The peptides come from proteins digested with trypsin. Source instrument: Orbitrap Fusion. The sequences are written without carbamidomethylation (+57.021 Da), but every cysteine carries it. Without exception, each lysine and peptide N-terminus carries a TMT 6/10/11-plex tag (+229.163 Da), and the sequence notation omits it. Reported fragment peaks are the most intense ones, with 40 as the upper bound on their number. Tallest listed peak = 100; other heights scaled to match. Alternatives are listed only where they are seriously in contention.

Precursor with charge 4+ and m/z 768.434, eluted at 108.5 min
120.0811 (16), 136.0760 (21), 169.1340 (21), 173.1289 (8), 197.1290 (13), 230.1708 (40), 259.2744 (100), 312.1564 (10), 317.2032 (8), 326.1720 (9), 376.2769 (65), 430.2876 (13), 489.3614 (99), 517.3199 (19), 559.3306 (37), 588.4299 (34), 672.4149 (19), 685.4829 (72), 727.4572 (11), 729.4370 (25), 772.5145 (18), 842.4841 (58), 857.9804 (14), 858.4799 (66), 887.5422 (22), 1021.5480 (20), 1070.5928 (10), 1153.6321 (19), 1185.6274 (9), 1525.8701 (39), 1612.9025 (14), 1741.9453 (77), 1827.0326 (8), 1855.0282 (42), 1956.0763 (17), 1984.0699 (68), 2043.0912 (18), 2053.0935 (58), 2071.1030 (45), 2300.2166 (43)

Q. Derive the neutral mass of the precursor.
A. Multiplying (m/z − 1.00728) by 4 gives a neutral mass of 3069.707 Da.

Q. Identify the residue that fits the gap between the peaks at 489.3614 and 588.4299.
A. The two peaks differ by 99.0685; this matches valine (V), residue mass 99.0684.

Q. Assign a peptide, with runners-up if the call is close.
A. SLELGEYFKSELESIDSPVIK (near certain)

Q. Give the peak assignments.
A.
489.36,y2
1741.95,b11
685.48,y4
1984.07,b13
858.48,b6
376.28,y1
2053.09,b14-H2O
2071.10,b14
1855.03,b12
230.17,intact tag
1525.87,b9
559.33,b3
588.43,y3
729.44,b5
887.54,y6
136.08,immonium Y
169.13,int(PV-CO)
1021.55,b7
672.41,b4
772.51,y5
1956.08,a13
120.08,immonium F
1612.90,b10
197.13,int(PV)
430.29,b2
317.20,b1
1827.03,a12

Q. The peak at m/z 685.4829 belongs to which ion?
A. That peak, m/z 685.4829, is y4: the last 4 residues (PVIK), charge 1+.

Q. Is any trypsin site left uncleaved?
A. Yes: after K9 (1 in all).

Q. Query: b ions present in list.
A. b1, b2, b3, b4, b5, b6, b7, b9, b10, b11, b12, b13 and b14.